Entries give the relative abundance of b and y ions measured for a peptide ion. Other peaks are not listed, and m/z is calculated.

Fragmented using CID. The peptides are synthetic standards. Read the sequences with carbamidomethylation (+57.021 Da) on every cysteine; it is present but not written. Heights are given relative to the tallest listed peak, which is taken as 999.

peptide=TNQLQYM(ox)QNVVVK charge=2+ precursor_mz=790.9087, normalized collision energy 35
246.1812 / 100 [y2+]
344.1565 / 180 [b3+]
345.2496 / 350 [y3+]
444.3181 / 100 [y4+]
457.2405 / 260 [b4+]
498.7628 / 10 [y8++]
558.3610 / 140 [y5+]
562.7921 / 40 [y9++]
585.2991 / 180 [b5+]
619.3341 / 330 [y10++]
683.3634 / 420 [y11++]
686.4196 / 270 [y6+]
740.3848 / 50 [y12++]
748.3624 / 140 [b6+]
833.4550 / 490 [y7+]
895.3978 / 80 [b7+]
996.5182 / 999 [y8+]
1023.4564 / 70 [b8+]
1124.5769 / 789 [y9+]
1137.4994 / 50 [b9+]
1236.5677 / 380 [b10+]
1237.6609 / 579 [y10+]
1335.6361 / 220 [b11+]
1365.7195 / 30 [y11+]
1434.7046 / 270 [b12+]

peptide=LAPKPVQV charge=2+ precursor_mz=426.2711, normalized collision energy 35
185.1284 / 130 [b2+]
334.2105 / 999 [y6++]
367.7316 / 230 [b7++]
606.3973 / 20 [b6+]
667.4138 / 300 [y6+]
734.4559 / 90 [b7+]

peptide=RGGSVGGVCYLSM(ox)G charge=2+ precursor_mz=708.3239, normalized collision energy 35
223.0747 / 70 [y2+]
310.1067 / 260 [y3+]
358.1833 / 40 [b4+]
423.1908 / 130 [y4+]
457.2518 / 160 [b5+]
497.2322 / 30 [b10++]
514.2732 / 80 [b6+]
553.7742 / 140 [b11++]
571.2947 / 50 [b7+]
586.2542 / 180 [y5+]
597.2902 / 80 [b12++]
670.3631 / 899 [b8+]
746.2848 / 410 [y6+]
830.3937 / 270 [b9+]
845.3532 / 30 [y7+]
902.3746 / 60 [y8+]
959.3961 / 180 [y9+]
993.4571 / 360 [b10+]
1058.4645 / 30 [y10+]
1106.5411 / 999 [b11+]
1193.5731 / 320 [b12+]

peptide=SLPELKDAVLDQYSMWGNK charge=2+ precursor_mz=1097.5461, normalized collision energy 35
318.1772 / 20 [y3+]
504.2565 / 90 [y4+]
540.3028 / 30 [b5+]
635.2970 / 50 [y5+]
655.3535 / 20 [b12++]
668.3978 / 40 [b6+]
670.8188 / 10 [y11++]
722.3290 / 170 [y6+]
763.8508 / 10 [y13++]
783.4247 / 110 [b7+]
827.8983 / 30 [y14++]
854.4618 / 110 [b8+]
884.4404 / 140 [y15++]
885.3923 / 110 [y7+]
938.9611 / 20 [b16++]
948.9617 / 20 [y16++]
953.5302 / 160 [b9+]
967.4719 / 40 [b17++]
997.4880 / 999 [y17++]
1013.4509 / 290 [y8+]
1024.4933 / 30 [b18++]
1054.0300 / 70 [y18++]
1066.6143 / 260 [b10+]
1128.4779 / 290 [y9+]
1181.6412 / 190 [b11+]
1241.5619 / 460 [y10+]
1309.6998 / 60 [b12+]
1340.6304 / 200 [y11+]
1411.6675 / 190 [y12+]
1472.7632 / 80 [b13+]
1526.6945 / 320 [y13+]
1559.7952 / 40 [b14+]
1654.7894 / 110 [y14+]
1690.8357 / 60 [b15+]
1767.8734 / 20 [y15+]
1876.9149 / 60 [b16+]
1933.9364 / 10 [b17+]

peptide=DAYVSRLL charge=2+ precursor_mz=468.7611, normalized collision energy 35
187.0713 / 130 [b2+]
245.1860 / 80 [y2+]
346.6718 / 60 [b6++]
350.1347 / 549 [b3+]
375.7291 / 629 [y6++]
401.2871 / 110 [y3+]
403.2138 / 180 [b7++]
449.2031 / 519 [b4+]
488.3191 / 999 [y4+]
536.2351 / 70 [b5+]
587.3875 / 979 [y5+]
692.3362 / 140 [b6+]
750.4509 / 360 [y6+]
805.4203 / 270 [b7+]

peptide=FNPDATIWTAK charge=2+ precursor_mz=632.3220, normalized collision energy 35
262.1186 / 230 [b2+]
319.1976 / 20 [y3+]
501.7664 / 669 [y9++]
505.2769 / 50 [y4+]
545.2354 / 20 [b5+]
558.7878 / 20 [y10++]
618.3610 / 40 [y5+]
719.4086 / 60 [y6+]
759.3672 / 20 [b7+]
790.4457 / 30 [y7+]
905.4727 / 20 [y8+]
945.4465 / 20 [b8+]
1002.5255 / 999 [y9+]

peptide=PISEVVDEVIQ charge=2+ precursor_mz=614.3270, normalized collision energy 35
260.1605 / 240 [y2+]
298.1761 / 30 [b3+]
359.2289 / 90 [y3+]
427.2187 / 40 [b4+]
488.2715 / 120 [y4+]
526.2871 / 200 [b5+]
603.2985 / 350 [y5+]
625.3555 / 350 [b6+]
702.3668 / 140 [y6+]
740.3825 / 170 [b7+]
801.4352 / 30 [y7+]
869.4251 / 170 [b8+]
930.4778 / 20 [y8+]
968.4935 / 529 [b9+]
1081.5775 / 999 [b10+]

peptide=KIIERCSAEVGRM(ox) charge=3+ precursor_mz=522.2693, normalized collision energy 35
242.1863 / 20 [b2+]
379.1758 / 50 [y3+]
444.2420 / 10 [b7++]
478.2442 / 70 [y4+]
479.7606 / 40 [b8++]
484.3130 / 10 [b4+]
541.2475 / 40 [y9++]
544.2819 / 40 [b9++]
593.8161 / 40 [b10++]
605.7688 / 70 [y10++]
607.2868 / 60 [y5+]
640.4141 / 30 [b5+]
662.3109 / 639 [y11++]
678.3239 / 30 [y6+]
700.3774 / 60 [b12++]
718.8528 / 999 [y12++]

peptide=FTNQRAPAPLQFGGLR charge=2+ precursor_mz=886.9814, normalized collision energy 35
345.2245 / 20 [y3+]
402.2459 / 40 [y4+]
444.2585 / 10 [y8++]
491.2249 / 30 [b4+]
528.3035 / 10 [y10++]
549.3143 / 60 [y5+]
612.8278 / 30 [b11++]
641.8726 / 80 [y12++]
647.3260 / 290 [b5+]
677.3729 / 60 [y6+]
686.3621 / 20 [b12++]
705.9019 / 70 [y13++]
714.8727 / 30 [b13++]
718.3631 / 150 [b6+]
743.3835 / 20 [b14++]
762.9233 / 60 [y14++]
790.4570 / 30 [y7+]
799.9255 / 90 [b15++]
813.4471 / 70 [y15++]
815.4158 / 30 [b7+]
887.5098 / 30 [y8+]
958.5469 / 60 [y9+]
983.5057 / 10 [b9+]
1055.5996 / 999 [y10+]
1096.5898 / 110 [b10+]
1126.6367 / 679 [y11+]
1224.6484 / 140 [b11+]
1371.7168 / 60 [b12+]
1428.7383 / 50 [b13+]
1485.7598 / 20 [b14+]
1598.8438 / 120 [b15+]

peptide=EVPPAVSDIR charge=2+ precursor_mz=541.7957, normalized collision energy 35
288.2030 / 30 [y2+]
427.7402 / 999 [y8++]
490.2620 / 120 [y4+]
589.3304 / 30 [y5+]
757.4203 / 20 [y7+]
854.4730 / 50 [y8+]